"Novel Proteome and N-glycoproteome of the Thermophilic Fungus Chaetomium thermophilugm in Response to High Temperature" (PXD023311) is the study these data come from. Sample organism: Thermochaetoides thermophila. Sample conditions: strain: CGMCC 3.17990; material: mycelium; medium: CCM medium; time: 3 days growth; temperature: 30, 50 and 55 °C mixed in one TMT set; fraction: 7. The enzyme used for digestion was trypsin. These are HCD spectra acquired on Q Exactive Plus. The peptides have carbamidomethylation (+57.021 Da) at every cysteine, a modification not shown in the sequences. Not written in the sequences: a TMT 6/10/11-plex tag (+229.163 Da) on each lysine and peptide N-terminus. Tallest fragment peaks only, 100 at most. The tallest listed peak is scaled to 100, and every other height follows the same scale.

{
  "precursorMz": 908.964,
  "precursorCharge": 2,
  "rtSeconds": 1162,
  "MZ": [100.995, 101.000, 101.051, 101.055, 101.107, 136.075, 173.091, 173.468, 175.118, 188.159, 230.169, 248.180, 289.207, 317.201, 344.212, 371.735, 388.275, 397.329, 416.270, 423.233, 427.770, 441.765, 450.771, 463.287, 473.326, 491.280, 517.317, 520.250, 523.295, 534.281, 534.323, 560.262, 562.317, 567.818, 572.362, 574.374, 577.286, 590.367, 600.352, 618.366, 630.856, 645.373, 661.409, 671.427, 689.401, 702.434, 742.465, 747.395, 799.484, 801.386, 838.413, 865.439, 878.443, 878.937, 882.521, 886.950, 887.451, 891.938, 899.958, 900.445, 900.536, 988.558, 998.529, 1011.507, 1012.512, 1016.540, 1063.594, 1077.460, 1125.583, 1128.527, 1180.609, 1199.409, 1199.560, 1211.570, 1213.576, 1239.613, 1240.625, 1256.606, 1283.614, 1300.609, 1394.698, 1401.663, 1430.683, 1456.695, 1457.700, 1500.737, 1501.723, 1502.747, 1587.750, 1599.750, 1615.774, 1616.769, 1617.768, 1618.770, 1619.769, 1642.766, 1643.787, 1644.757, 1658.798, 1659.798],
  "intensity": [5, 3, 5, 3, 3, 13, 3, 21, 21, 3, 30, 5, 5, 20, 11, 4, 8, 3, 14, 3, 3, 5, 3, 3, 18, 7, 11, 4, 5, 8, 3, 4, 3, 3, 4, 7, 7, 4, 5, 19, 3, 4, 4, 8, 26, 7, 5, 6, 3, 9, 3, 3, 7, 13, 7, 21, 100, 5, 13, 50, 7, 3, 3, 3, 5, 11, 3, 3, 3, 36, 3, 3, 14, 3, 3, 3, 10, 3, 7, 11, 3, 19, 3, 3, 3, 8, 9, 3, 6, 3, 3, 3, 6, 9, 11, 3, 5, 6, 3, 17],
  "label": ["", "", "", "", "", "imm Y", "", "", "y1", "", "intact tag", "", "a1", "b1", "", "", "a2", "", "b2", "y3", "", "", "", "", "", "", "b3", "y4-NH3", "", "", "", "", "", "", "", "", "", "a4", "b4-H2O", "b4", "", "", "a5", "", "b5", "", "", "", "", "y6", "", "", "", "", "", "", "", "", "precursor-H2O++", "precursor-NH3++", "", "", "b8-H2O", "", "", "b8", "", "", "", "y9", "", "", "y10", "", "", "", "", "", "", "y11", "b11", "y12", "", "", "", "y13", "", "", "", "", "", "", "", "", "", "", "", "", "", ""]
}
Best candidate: SVTTAPTEYTNFTR
Confidence in the match: almost certain, 99%
Molecular formula: C77[13C]4H126N19[15N]O27 | Theoretical neutral mass: 1815.9206 Da | Bonds covered: 8 of 13 | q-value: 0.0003 | Source protein: von willebrand factor (VWF) type A domain-containing protein (CTHT_0026150, G0S6B4) | Position in protein: 595-608 | Protein's organism: Chaetomium thermophilum | Observed mass: 1815.913 Da